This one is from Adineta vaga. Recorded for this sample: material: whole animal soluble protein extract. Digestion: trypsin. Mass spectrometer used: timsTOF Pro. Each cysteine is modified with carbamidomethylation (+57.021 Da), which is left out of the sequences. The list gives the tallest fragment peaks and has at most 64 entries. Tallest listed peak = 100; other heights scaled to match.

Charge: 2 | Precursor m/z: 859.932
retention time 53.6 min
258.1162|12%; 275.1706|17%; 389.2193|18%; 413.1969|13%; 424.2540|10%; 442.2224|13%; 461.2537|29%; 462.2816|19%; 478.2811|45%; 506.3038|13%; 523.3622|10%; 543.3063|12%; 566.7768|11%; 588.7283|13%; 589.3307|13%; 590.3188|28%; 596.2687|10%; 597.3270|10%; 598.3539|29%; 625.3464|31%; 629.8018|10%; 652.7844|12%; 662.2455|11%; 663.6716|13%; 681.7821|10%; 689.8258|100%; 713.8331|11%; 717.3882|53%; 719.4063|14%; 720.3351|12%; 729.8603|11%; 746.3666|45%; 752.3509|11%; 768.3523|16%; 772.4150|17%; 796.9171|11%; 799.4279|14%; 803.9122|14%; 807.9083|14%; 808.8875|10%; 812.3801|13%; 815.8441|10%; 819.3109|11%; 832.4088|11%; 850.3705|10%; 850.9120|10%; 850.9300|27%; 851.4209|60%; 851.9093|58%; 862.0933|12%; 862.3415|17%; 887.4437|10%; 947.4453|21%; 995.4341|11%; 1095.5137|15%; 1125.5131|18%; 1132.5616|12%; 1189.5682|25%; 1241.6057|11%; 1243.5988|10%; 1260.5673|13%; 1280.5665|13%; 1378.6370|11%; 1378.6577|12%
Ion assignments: y2 275.1706, y5 589.3307, y6 717.3882, y7 832.4088, y8 947.4453, y11 1378.6370, y11²⁺ 689.8258, y12²⁺ 746.3666, b4 478.2811, b5 625.3464, b6 772.4150, b7 887.4437, b10²⁺ 629.8018, b4-NH3 461.2537, b12-H2O²⁺ 713.8331, parent-H2O²⁺ 850.9300, parent-NH3²⁺ 851.4209
Putative peptide: NLIHFFDDQQSVQK
ID confidence: 99%
Modifications: none | Theoretical neutral mass: 1717.8424 Da | Intensity explained: 43% | Neutral mass: 1717.849 Da | Order not fixed by the main ion series: N1-L2, S11-V12, Q13-K14